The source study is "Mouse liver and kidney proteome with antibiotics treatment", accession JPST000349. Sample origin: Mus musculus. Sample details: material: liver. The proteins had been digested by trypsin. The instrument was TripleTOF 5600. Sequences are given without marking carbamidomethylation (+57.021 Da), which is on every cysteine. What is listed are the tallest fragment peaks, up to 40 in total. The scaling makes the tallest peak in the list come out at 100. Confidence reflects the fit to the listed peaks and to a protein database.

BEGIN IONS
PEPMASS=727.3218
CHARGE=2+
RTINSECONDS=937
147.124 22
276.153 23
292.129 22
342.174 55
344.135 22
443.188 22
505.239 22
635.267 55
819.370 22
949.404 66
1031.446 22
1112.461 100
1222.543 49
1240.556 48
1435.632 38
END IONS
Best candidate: VNQYANECAQEK
Reliability: 90%
PTMs: only the fixed ones
Elemental formula: C59H92N18O23S
Calculated monoisotopic mass: 1452.6303 Da
Cleavages seen: 4 of 11
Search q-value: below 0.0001
Protein match: Spectrin alpha chain, erythrocytic 1 (Spta1, P08032)
Fragment annotation:
| m/z | ion |
|---|---|
| 1112.461 | y9 |
| 949.404 | y8 |
| 342.174 | b3 |
| 276.153 | y2 |
| 292.129 | int(QY) |
| 505.239 | b4 |
| 819.370 | b7 |